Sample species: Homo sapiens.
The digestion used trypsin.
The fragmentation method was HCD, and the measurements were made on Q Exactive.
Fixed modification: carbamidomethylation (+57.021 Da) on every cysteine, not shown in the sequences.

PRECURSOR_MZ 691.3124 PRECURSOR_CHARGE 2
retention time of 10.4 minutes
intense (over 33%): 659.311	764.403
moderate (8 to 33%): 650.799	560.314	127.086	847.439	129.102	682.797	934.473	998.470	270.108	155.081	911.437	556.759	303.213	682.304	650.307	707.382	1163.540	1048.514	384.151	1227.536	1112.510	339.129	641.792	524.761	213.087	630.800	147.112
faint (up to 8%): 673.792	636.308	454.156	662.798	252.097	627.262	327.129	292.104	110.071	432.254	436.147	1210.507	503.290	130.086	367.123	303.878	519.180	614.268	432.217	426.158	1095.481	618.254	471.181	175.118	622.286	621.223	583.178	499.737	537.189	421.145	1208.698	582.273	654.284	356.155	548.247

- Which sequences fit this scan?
  1. GPDNSM(+15.99)GFGAERK: 0.99

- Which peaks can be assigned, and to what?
  a_2 (127.086), y_1-H2O (129.102), y_1-NH3 (130.086), y_1 (147.112), b_2 (155.081), internal-PD (213.087), b_3-H2O (252.097), b_3 (270.108), y_2 (303.213), internal-PDN (327.129), a_4 (356.155), b_4-NH3 (367.123), b_4 (384.151), y_3 (432.254), b_5-NH3 (454.156), b_5 (471.181), y_9(2+) (499.737), y_4 (503.290), y_10-CH4SO(2+) (524.761), y_10-NH3(2+) (548.247), y_10(2+) (556.759), y_5 (560.314), y_11-CH4SO(2+) (582.273), y_11(2+) (614.268), b_12(2+) (618.254), y_12-CH4SO(2+) (630.800), y_12-NH3(2+) (654.284), parent-CH4SO(2+) (659.311), y_12(2+) (662.798), parent-H2O(2+) (682.304), parent-NH3(2+) (682.797), y_6 (707.382), y_7 (764.403), y_8-CH4SO (847.439), y_8 (911.437), y_9-CH4SO (934.473), y_9 (998.470), y_10-CH4SO (1048.514), y_10-NH3 (1095.481), y_10 (1112.510), y_11-CH4SO (1163.540), y_11-NH3 (1210.507), y_11 (1227.536)

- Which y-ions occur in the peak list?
  y1, y2, y3, y4, y5, y6, y7, y8, y9, y10, y11 and y12.

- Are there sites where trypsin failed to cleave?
  Uncut after R12; total 1.

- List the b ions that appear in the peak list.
  b2, b3, b4, b5 and b12.